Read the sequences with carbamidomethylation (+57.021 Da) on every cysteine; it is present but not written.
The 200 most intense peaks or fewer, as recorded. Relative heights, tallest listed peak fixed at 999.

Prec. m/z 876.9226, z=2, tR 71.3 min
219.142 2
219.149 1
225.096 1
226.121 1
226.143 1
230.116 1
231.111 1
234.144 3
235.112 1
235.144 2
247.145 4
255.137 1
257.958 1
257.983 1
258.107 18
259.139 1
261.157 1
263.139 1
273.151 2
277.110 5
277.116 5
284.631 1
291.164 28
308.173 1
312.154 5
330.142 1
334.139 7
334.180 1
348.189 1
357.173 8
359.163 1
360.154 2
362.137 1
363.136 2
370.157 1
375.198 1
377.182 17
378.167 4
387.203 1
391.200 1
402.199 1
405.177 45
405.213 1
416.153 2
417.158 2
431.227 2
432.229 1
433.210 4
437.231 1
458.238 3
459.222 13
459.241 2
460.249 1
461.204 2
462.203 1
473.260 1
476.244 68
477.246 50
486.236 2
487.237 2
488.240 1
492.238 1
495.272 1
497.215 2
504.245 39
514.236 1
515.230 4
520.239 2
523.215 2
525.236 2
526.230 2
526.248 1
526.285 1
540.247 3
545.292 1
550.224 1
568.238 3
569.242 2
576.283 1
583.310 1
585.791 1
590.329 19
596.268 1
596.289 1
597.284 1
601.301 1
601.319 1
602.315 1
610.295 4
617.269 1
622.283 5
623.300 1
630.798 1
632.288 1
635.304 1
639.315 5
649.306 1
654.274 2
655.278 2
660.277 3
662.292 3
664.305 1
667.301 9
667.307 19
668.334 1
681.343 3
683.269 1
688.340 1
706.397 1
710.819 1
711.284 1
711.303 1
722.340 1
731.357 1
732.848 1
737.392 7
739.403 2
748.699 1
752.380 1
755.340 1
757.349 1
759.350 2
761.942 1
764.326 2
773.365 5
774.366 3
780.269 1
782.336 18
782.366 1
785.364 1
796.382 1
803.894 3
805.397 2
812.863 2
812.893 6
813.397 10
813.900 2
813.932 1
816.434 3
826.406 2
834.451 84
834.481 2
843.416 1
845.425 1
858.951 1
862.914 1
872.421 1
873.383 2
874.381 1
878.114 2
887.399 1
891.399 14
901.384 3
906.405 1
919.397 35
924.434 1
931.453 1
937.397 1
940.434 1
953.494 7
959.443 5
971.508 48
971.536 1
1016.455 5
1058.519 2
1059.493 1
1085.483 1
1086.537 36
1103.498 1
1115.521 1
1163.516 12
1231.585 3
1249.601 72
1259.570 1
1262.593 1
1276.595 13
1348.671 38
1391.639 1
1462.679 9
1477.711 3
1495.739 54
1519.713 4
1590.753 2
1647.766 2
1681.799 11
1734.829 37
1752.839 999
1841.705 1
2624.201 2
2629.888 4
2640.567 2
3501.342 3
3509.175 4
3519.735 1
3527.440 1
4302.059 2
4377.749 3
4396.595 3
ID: AGEFVYDHPFLWGSK (near certain)
Mass error: -0.1 ppm | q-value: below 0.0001 | Stretches of unproven order: S14-K15
Peak labels: a3 230.116; y2 234.144; b3 258.107; y3 291.164; internal GEF 334.139; a4 377.182; internal VYD 378.167; b4 405.177; internal GEFV 433.210; b5-H2O 486.236; internal HPFL 495.272; internal DHPF 497.215; b5 504.245; internal FVYD 525.236; y5 590.329; a6 639.315; b6 667.307; internal PFLWGS 688.340; y6 737.392; b7-H2O 764.326; b7 782.336; y13-H2O²⁺ 803.894; y13²⁺ 812.893; y13²⁺ isotope 813.397; y13²⁺ 2nd isotope 813.900; y7-H2O 816.434; y7 834.451; a8 891.399; b8-H2O 901.384; b8 919.397; y8-H2O 953.494; y8 971.508; b9 1016.455; y9 1086.537; b10 1163.516; y10-H2O 1231.585; y10 1249.601; b11 1276.595; y11 1348.671; b12 1462.679; y12 1495.739; b13 1519.713; y14 1681.799; p 1752.839

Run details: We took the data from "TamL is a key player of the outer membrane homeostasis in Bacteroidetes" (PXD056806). Sample: Flavobacterium johnsoniae. Sample details: medium: CYE medium. Digestion was done with trypsin. Measured on timsTOF Pro.